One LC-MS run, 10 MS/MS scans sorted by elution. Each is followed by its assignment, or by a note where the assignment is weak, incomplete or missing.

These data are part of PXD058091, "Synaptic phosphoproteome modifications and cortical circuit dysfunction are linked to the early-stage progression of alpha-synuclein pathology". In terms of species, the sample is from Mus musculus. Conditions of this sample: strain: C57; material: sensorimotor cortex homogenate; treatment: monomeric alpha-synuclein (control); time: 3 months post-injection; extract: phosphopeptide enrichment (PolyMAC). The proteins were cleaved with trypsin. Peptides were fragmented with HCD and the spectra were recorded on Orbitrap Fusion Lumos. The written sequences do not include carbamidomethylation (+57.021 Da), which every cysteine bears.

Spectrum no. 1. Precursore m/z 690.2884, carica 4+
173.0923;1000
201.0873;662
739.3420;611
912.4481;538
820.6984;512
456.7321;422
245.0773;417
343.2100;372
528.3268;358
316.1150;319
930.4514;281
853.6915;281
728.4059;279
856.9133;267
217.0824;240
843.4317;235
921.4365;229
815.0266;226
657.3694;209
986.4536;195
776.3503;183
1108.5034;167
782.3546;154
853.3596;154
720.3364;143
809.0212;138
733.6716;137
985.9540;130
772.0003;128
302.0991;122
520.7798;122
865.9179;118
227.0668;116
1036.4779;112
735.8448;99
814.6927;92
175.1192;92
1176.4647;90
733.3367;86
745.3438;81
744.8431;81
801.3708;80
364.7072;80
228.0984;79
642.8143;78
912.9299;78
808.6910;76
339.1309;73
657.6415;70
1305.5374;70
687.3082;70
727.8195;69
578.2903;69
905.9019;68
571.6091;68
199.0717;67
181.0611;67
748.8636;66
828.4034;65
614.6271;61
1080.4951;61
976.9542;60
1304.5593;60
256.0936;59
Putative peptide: AEDEGSTEEGGKADEDKS(+79.97)DAEGKPAR
Confidence: very high, 99%
Alternatives: none in contention
Elemental formula: C105H169N32O53P
From protein: Transcription elongation factor A protein-like 5 (Tceal5, Q8CCT4)
Position in protein: 18-43
Fragment assignments:
  173.0923 a2
  175.1192 y1
  201.0873 b2
  217.0824 internal ED-28
  227.0668 internal ED-18
  245.0773 internal ED
  302.0991 internal DEG
  316.1150 b3
  343.2100 y3
  364.7072 y7^2
  456.7321 y9-98^2
  520.7798 y10-98^2
  528.3268 y5
  578.2903 y11-98^2
  642.8143 y12-98^2
  657.3694 y6
  728.4059 y7
  735.8448 y14-98^2
  772.0003 y22^3
  828.4034 y16-98^2
  843.4317 y8
  853.3596 y24^3
  853.6915 y24^3+i
  856.9133 y17-98^2
  905.9019 y17^2
  912.4481 y9-98
  921.4365 y18-98^2
  985.9540 y19-98^2
  986.4536 y19-98^2+i
  1036.4779 y20-98^2
  1108.5034 y22-98^2

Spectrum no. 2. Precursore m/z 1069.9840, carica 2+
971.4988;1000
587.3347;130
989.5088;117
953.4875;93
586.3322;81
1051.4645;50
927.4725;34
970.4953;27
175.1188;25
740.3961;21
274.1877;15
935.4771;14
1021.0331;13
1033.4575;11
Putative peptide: GGHGAINSPSAPDAS(+79.97)PPHHPR
Confidence: very low, 35%
Alternatives: GGHGAINS(+79.97)PSAPDASPPHHPR, very low, 20%; GGHGAINSPS(+79.97)APDASPPHHPR, very low, 5%
Fragment assignments (top candidate):
  175.1188 y1
  740.3961 y6

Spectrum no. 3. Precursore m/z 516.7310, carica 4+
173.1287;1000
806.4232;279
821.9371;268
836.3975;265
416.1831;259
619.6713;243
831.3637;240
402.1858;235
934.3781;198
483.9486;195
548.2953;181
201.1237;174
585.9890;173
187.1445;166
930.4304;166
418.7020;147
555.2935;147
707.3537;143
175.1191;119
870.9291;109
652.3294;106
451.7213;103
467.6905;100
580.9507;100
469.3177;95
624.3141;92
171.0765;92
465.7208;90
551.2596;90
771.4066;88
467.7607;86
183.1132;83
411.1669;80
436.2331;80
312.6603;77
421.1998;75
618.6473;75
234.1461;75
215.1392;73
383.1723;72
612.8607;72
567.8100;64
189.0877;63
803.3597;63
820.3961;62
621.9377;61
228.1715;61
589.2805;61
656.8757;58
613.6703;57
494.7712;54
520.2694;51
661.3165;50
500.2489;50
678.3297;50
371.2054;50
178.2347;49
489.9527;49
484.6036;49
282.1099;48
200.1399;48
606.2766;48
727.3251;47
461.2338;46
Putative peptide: SISEGHPWHVPDS(+79.97)PSHSK
Confidence: high, 90%
Alternatives: none in contention
Elemental formula: C87H127N26O31P
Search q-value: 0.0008
From protein: Nesprin-2 (Syne2, Q6ZWQ0)
Position in protein: 6436-6453
Fragment assignments:
  173.1287 a2
  183.1132 b2-18
  201.1237 b2
  234.1461 y2
  312.6603 y6-98^2
  371.2054 y3
  411.1669 internal SEGH
  418.7020 y8-98^2
  421.1998 internal HPW
  467.6905 y8^2
  520.2694 internal PWHV
  555.2935 y5
  621.9377 y16^3
  624.3141 y6-98
  678.3297 y12-98^2
  727.3251 y12^2
  836.3975 y8-98
  934.3781 y8

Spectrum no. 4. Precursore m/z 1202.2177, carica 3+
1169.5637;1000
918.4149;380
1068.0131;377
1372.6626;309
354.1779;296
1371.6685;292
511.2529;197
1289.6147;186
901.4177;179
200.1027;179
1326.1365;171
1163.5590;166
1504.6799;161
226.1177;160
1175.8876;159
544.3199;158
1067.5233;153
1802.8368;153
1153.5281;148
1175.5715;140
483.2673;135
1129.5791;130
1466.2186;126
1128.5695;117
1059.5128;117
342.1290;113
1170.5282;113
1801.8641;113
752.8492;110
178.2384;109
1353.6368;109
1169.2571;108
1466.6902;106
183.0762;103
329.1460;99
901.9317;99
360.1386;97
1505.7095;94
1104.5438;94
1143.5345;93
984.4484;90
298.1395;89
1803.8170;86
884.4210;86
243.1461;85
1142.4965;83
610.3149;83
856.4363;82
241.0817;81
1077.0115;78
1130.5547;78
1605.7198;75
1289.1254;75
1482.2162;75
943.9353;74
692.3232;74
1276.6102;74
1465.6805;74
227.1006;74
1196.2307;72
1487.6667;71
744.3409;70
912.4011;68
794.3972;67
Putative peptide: AQEETPQQPEAAAAVTT(+79.97)PVTPAGHSHPETNSNEK
Confidence: moderate, 65%
Alternatives: AQEETPQQPEAAAAVT(+79.97)TPVTPAGHSHPETNSNEK, very low, 15%; AQEET(+79.97)PQQPEAAAAVTTPVTPAGHSHPETNSNEK, very low, 5%
From protein: Band 4.1-like protein 1 (Epb41l1, Q9Z2H5)
Position in protein: 14-47
Fragment assignments (top candidate):
  183.0762 b2-17
  200.1027 b2
  226.1177 internal PAG
  298.1395 internal PEA
  329.1460 b3
  342.1290 internal EET-18
  354.1779 internal PQQ
  360.1386 internal EET
  511.2529 internal PEAAAA
  692.3232 y6
  744.3409 y14-17^2
  752.8492 y14^2
  901.4177 y17^2
  912.4011 b8
  918.4149 y8
  1142.4965 y10
  1169.5637 p-98^3
  1196.2307 p-18^3
  1487.6667 y14-17
  1504.6799 y14
  1605.7198 y15
  1801.8641 y17
  1802.8368 b18-98

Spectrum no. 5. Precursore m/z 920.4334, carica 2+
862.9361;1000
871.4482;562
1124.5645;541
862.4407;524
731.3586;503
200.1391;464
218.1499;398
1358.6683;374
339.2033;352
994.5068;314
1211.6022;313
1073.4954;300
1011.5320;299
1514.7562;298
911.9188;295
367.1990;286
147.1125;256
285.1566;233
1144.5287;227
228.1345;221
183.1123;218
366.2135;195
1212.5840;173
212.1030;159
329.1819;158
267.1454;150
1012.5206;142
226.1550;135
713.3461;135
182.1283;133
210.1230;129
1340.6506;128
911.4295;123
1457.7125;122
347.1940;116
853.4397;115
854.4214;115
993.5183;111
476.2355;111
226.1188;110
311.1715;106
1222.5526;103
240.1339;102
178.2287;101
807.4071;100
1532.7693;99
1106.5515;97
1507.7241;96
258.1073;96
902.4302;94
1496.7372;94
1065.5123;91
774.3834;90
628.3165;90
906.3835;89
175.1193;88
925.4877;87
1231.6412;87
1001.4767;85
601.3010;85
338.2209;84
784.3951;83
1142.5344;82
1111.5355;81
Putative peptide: QVGVFSPARS(+79.97)PGTEEAK
Confidence: very high, 98%
Alternatives: none in contention
Elemental formula: C76H123N22O29P
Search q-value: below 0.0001
From protein: [F-actin]-monooxygenase MICAL3 (Mical3, Q8CJ19)
Position in protein: 1162-1178
Fragment assignments:
  147.1125 y1
  200.1391 a2
  210.1230 b2-18
  218.1499 y2
  228.1345 b2
  267.1454 b3-18
  285.1566 b3
  329.1819 y3-18
  347.1940 y3
  366.2135 b4-18
  367.1990 b4-17
  476.2355 y4
  601.3010 b6-17
  713.3461 y7-18
  731.3586 y7
  871.4482 p-98^2
  911.4295 p-18^2
  911.9188 p-17^2
  925.4877 b9-17
  1011.5320 b10-98
  1124.5645 y11-98
  1211.6022 y12-98
  1222.5526 y11
  1358.6683 y13-98
  1514.7562 y15-98

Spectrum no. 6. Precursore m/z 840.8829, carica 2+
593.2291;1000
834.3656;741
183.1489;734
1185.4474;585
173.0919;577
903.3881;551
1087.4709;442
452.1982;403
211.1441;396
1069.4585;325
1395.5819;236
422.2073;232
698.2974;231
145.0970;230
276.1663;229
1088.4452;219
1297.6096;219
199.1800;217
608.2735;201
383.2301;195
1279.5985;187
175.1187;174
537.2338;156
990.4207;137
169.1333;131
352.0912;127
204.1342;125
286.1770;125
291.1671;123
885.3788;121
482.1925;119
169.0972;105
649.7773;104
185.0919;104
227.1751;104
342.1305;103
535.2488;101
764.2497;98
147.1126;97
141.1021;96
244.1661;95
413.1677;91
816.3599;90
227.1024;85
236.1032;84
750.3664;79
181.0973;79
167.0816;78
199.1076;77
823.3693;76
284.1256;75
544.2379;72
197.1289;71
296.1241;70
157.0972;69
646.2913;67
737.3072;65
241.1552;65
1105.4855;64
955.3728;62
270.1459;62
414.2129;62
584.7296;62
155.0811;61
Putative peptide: TAIPLPSS(+79.97)PEADMSGK
Confidence: high, 95%
Alternatives: none in contention
Elemental formula: C68H114N17O28PS
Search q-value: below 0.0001
From protein: NUAK family SNF1-like kinase 1 (Nuak1, Q641K5)
Position in protein: 439-454
Fragment assignments:
  145.0970 a2
  147.1126 y1
  155.0811 b2-18
  157.0972 internal PS-28
  167.0816 internal PS-18
  173.0919 b2
  183.1489 internal IP-28
  185.0919 internal PS
  199.1076 internal PE-28
  204.1342 y2
  211.1441 internal IP
  227.1024 internal PE
  286.1770 b3
  291.1671 y3
  352.0912 internal PSS(+79.97)
  383.2301 b4
  413.1677 internal PEAD
  422.2073 y4
  452.1982 y9-98^2
  537.2338 y5
  544.2379 y11-98^2
  593.2291 y11^2
  608.2735 y6
  649.7773 y12^2
  698.2974 y13^2
  737.3072 y7
  816.3599 y8-18
  834.3656 y8
  903.3881 y9-98
  990.4207 y10-98
  1087.4709 y11-98
  1185.4474 y11
  1297.6096 y13-98
  1395.5819 y13

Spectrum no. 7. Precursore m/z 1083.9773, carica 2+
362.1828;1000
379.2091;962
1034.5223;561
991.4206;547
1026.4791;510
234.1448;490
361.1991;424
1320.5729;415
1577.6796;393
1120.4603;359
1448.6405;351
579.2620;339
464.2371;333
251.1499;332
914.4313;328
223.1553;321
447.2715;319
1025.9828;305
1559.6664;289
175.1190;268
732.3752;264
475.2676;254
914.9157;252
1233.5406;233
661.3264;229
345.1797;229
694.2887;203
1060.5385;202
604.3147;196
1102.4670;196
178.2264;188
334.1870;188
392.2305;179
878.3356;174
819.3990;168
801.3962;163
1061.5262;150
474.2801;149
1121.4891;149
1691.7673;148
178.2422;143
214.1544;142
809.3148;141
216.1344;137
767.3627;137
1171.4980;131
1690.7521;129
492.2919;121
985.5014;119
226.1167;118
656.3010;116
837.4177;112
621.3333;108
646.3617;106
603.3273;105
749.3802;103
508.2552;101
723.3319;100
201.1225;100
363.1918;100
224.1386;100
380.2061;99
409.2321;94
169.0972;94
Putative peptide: QLHIEGASLELS(+79.97)DDDTESK
Confidence: very high, 99%
Alternatives: none in contention
Elemental formula: C86H140N23O40P
From protein: Myosin-10 (Myh10, Q61879)
Position in protein: 1945-1963
Fragment assignments:
  201.1225 internal SL
  214.1544 a2
  216.1344 y2-18
  223.1553 internal LH-28
  224.1386 b2-18
  234.1448 y2
  251.1499 internal LH
  345.1797 y3-18
  361.1991 b3-18
  362.1828 b3-17
  363.1918 y3
  379.2091 b3
  464.2371 y4
  474.2801 b4-18
  492.2919 b4
  579.2620 y5
  603.3273 b5-18
  604.3147 b5-17
  621.3333 b5
  661.3264 b6-17
  694.2887 y6
  732.3752 b7-17
  809.3148 y7
  819.3990 b8-17
  878.3356 y8-98
  991.4206 y9-98
  1060.5385 b10-18
  1061.5262 b10-17
  1120.4603 y10-98
  1233.5406 y11-98
  1320.5729 y12-98
  1448.6405 y14-98
  1577.6796 y15-98
  1690.7521 y16-98
  1691.7673 y16-98+i

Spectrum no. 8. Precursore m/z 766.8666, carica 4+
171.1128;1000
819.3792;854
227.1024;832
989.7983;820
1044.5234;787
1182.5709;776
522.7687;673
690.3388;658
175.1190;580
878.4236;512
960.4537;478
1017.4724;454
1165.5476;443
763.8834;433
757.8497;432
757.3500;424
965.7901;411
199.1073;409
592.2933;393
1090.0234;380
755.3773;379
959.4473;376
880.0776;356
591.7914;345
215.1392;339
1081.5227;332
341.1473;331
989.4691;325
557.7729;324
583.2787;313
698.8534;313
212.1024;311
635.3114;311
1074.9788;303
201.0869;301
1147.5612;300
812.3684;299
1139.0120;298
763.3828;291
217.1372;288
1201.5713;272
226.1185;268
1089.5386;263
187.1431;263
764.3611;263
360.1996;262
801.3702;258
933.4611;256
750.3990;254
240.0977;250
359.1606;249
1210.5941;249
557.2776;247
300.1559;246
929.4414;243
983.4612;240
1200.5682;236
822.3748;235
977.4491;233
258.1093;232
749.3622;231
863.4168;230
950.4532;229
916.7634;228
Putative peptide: VAEQTFIKDDYLETLSS(+79.97)PKECGLGQR
Confidence: high, 85%
Alternatives: none in contention
Elemental formula: C129H207N34O48PS
From protein: SH3-containing GRB2-like protein 3-interacting protein 1 (Sgip1, Q8VD37)
Position in protein: 382-407
Fragment assignments:
  171.1128 b2
  175.1190 y1
  300.1559 b3
  360.1996 y3
  522.7687 y9^2
  557.2776 y10-98^2
  690.3388 y6
  749.3622 b19^3
  801.3702 y7-18
  812.3684 y14-18^2
  819.3792 y7
  950.4532 y16-18^2
  959.4473 y16^2
  1044.5234 y9
  1089.5386 y19-98^2
  1147.5612 b10
  1200.5682 y11-98
  1201.5713 y11-98+i

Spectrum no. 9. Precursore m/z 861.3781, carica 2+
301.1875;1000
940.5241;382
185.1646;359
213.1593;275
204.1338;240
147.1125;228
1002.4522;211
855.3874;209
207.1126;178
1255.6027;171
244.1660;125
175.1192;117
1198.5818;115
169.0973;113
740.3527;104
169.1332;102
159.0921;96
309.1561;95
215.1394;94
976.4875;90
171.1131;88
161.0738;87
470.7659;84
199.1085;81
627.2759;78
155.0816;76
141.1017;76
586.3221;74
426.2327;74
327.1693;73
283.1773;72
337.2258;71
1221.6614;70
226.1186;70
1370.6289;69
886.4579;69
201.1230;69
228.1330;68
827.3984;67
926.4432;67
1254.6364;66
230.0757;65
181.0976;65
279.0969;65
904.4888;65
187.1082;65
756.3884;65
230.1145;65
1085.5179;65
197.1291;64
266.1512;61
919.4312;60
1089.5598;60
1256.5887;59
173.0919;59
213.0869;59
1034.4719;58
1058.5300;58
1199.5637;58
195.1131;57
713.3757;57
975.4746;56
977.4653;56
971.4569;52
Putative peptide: GMYDGPVFDLTTT(+79.97)PK
Confidence: moderate, 75%
Alternatives: GMYDGPVFDLT(+79.97)TTPK, very low, 10%; GMYDGPVFDLTT(+79.97)TPK, very low, 10%
From protein: Dihydropyrimidinase-related protein 3 (Dpysl3, Q62188)
Position in protein: 497-511
Fragment assignments (top candidate):
  147.1125 y1
  161.0738 a2
  244.1660 y2
  627.2759 y5
  740.3527 y6
  855.3874 y7
  904.4888 y8-98
  1002.4522 y8
  1198.5818 y10
  1255.6027 y11
  1370.6289 y12

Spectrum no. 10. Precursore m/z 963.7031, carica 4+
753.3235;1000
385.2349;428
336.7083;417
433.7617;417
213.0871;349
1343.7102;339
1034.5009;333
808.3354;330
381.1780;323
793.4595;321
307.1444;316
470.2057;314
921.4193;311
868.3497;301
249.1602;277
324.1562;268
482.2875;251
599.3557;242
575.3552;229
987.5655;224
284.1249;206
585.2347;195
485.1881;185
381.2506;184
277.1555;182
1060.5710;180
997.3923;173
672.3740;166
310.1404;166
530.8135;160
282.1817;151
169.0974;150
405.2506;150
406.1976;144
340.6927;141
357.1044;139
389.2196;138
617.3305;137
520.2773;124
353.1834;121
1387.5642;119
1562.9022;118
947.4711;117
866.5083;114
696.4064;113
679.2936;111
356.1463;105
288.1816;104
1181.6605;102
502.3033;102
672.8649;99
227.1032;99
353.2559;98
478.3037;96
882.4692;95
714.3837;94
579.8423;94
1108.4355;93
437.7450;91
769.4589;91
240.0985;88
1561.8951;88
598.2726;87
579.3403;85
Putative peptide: YLELPPRPS(+79.97)PESSESDWETLDPSVLEDASLKER
Confidence: very low, 35%
Alternatives: YLELPPRPSPES(+79.97)SESDWETLDPSVLEDASLKER, very low, 5%; YLELPPRPSPESSESDWET(+79.97)LDPSVLEDASLKER, very low, 5%; YLELPPRPSPESS(+79.97)ESDWETLDPSVLEDASLKER, very low, 5%
Fragment assignments (top candidate):
  249.1602 a2
  277.1555 b2
  406.1976 b3
  672.3740 y12^2
  947.4711 y8
  1060.5710 y9
  1343.7102 y12